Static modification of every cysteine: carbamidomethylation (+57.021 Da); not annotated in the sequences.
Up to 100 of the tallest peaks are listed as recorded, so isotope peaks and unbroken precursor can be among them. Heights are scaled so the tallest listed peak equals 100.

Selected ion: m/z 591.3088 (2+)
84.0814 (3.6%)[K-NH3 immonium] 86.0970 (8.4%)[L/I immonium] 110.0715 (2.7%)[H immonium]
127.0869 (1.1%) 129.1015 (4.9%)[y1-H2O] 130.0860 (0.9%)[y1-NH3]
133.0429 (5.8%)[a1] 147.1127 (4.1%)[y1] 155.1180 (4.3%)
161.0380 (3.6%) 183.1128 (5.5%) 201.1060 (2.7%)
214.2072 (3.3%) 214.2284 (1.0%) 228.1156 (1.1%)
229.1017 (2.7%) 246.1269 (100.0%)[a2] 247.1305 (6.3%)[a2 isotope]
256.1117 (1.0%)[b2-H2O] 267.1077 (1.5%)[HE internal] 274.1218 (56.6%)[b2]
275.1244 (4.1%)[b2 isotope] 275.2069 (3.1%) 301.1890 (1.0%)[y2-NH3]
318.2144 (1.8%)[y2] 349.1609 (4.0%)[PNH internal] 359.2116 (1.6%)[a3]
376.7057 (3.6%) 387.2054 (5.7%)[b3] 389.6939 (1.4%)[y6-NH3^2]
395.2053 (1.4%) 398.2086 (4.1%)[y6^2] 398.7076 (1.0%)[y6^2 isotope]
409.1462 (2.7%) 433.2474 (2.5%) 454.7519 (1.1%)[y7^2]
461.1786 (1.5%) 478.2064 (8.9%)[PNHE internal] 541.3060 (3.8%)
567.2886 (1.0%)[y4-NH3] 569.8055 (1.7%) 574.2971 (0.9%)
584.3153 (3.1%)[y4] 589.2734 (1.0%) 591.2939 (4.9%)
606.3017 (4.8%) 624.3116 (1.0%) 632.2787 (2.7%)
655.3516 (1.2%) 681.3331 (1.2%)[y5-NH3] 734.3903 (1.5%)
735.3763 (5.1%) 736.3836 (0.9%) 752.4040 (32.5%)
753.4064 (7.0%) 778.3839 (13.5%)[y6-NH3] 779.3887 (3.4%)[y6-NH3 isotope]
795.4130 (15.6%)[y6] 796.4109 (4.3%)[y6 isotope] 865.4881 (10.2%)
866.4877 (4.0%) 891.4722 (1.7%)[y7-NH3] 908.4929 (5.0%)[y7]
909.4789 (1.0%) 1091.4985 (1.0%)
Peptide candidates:
1. CIIPNHEK(carb)K (85%)
Mods: carbamylation on K8
Formula: C50H84N16O15S
Precursor mass error: +0.7 ppm
Intensity explained: 69%
Cleavages seen: 5 of 8
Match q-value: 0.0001
Protein's organism: Dreissena polymorpha
Measured neutral mass: 1180.603 Da
Order not fixed by the main ion series: C1-I2, P4-N5, H6-E7

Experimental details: The sample analysed here came from Dreissena polymorpha. Digested with trypsin. These spectra were measured on Q Exactive.